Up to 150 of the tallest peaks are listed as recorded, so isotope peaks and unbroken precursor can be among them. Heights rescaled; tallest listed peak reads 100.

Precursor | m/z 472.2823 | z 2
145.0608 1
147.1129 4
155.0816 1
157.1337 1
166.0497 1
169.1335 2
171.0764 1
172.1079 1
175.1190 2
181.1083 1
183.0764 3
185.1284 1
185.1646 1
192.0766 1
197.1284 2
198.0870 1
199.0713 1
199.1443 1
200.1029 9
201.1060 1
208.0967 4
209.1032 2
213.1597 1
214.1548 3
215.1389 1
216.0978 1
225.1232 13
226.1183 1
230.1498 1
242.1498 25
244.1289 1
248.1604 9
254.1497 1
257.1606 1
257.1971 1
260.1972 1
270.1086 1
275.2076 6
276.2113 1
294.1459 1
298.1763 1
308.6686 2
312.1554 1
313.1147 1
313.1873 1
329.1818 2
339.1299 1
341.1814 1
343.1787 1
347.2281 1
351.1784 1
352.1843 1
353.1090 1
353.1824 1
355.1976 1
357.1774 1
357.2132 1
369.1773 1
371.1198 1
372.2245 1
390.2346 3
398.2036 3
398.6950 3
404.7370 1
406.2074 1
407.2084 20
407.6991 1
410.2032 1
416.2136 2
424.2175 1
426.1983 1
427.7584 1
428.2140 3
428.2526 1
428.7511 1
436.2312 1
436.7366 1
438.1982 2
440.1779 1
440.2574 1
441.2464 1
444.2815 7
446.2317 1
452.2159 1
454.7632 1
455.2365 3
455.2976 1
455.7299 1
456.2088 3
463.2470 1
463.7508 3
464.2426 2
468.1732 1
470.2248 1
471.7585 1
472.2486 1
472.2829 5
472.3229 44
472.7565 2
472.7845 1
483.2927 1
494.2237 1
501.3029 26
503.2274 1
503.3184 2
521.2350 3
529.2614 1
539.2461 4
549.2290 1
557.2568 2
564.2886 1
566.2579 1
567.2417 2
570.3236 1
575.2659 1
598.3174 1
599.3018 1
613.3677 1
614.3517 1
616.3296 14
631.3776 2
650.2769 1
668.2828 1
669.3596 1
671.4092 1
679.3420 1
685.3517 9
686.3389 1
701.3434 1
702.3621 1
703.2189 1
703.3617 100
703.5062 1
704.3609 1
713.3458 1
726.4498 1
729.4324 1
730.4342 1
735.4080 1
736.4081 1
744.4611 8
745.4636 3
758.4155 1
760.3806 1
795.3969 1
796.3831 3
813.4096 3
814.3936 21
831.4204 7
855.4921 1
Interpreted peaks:
147.1129  y1+
172.1079  a2+
183.0764  b2-NH3+
200.1029  b2+
201.1060  b2+ M+1
257.1971  y2-H2O+
275.2076  y2+
276.2113  y2+ M+1
313.1873  b3+
372.2245  y3-H2O+
390.2346  y3+
424.2175  b4-NH3+
428.2526  y7-NH3++
428.7511  y7-NH3++ M+1
441.2464  b4+
472.2829  precursor++
472.7845  precursor++ M+1
503.3184  y4+
614.3517  y5-NH3+
631.3776  y5+
669.3596  b6+
744.4611  y6+
745.4636  y6+ M+1
855.4921  y7-NH3+
Ranked matches:
1. AQIQLN[+0.9840]KK	high, 90%
PTMs: deamidation on N6
Calculated mass: 942.5498 Da
Explained intensity: 12%
Cleavages seen: 6 of 7
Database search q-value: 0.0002
Precursor neutral mass: 942.550 Da
Residues whose order the peaks leave open: A1-Q2

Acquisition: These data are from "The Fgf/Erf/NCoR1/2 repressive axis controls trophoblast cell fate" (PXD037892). Source organism: Mus musculus. Recorded for this sample: strain: TSGFP trophoblast stem cell line; material: trophoblast stem cells; genotype: Tbl1x-3xFlag overexpression; treatment: PD0325901; dose: 3 µM; extract: anti-FLAG co-immunoprecipitation of nuclear extract, on-bead digest; method: Orbitrap Fusion Lumos. The digesting enzyme was trypsin. The method of fragmentation was HCD.